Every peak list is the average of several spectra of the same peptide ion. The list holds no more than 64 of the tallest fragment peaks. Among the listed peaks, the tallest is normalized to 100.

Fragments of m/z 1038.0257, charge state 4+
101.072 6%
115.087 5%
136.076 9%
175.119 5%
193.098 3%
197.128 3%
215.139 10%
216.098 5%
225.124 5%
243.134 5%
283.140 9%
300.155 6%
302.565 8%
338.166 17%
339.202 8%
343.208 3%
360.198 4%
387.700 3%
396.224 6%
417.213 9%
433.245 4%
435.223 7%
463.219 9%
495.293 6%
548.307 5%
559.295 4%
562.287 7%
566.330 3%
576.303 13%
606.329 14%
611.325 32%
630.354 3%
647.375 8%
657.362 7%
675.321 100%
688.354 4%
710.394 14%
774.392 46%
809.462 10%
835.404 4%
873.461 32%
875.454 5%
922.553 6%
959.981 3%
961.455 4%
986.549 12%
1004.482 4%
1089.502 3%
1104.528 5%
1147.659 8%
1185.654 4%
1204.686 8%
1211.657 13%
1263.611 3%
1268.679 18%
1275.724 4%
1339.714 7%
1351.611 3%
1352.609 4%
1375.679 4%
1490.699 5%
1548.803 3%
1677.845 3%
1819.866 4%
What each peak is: 101.07 Imm-Q, 136.08 Imm-Y, 175.12 y1, 197.13 internal-VP, 215.14 a2, 216.10 internal-SQ, 225.12 b2-H2O, 243.13 b2, 283.14 internal-GPQ, 300.16 b3, 338.17 y6^2, 339.20 internal-PQL, 360.20 y3, 387.70 y7^2, 396.22 internal-GPQL, 433.25 internal-GYLV, 435.22 a4, 463.22 b4, 548.31 a5, 576.30 b5, 606.33 y11^2, 611.33 y6-CH4SO, 657.36 b6-H2O, 675.32 y6, 710.39 y7-CH4SO, 774.39 y7, 809.46 y8-CH4SO, 873.46 y8, 922.55 y9-CH4SO, 959.98 b18-H2O^2, 986.55 y9, 1147.66 y11-CH4SO, 1204.69 y12-CH4SO, 1211.66 y11, 1268.68 y12, 1275.72 y13-CH4SO, 1339.71 y13, 1548.80 b14, 1677.85 b15
Likeliest peptide: ELGYLVPQPDHVTVETTGIDSEITSQAGPQLVVPAM(ox)NAR
How sure: good, 90%
Modified residues: oxidation on M36
Intensity explained: 80%
Stretches of unproven order: E1-L2, V6-V14, T16-Q26, P29-Q30, P34-M36, N37-A38

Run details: The sample was taken from Escherichia coli. The fragmentation method was HCD.